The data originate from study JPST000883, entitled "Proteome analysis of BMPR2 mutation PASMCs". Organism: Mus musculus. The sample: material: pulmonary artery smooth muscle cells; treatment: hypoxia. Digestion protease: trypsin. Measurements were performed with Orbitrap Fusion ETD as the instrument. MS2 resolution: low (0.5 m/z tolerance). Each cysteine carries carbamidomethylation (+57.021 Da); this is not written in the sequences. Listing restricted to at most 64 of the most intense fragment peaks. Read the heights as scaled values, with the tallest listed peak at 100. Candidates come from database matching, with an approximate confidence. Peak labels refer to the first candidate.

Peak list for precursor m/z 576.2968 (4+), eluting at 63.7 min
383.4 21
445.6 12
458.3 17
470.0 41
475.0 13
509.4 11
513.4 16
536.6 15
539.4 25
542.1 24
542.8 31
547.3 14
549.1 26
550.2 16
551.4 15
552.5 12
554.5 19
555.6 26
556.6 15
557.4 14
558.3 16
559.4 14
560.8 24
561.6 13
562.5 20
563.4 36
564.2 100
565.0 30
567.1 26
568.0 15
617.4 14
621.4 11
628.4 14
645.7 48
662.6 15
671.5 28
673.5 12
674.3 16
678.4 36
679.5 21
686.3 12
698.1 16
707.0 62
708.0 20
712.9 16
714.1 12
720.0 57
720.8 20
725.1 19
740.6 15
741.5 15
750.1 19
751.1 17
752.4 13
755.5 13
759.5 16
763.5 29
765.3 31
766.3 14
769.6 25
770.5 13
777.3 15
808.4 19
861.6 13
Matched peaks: 707.0 y13^2, 720.0 b14^2, 678.4 y6, 765.3 y7, 763.5 y14^2, 671.5 y12^2, 769.6 b15^2, 679.5 y6 isotope, 458.3 y4, 777.3 b8, 766.3 y7 isotope, 621.4 y5
Matches:
* IDATSASMLASKFDVSGYPTIK - 99%
Modified residues: none | Calculated mass: 2301.1562 Da | Matched intensity: 25% | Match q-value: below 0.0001 | Protein match: Protein disulfide-isomerase A4 (Pdia4, P08003) | Residues whose order the peaks leave open: I1-M8, S11-D14, P19-K22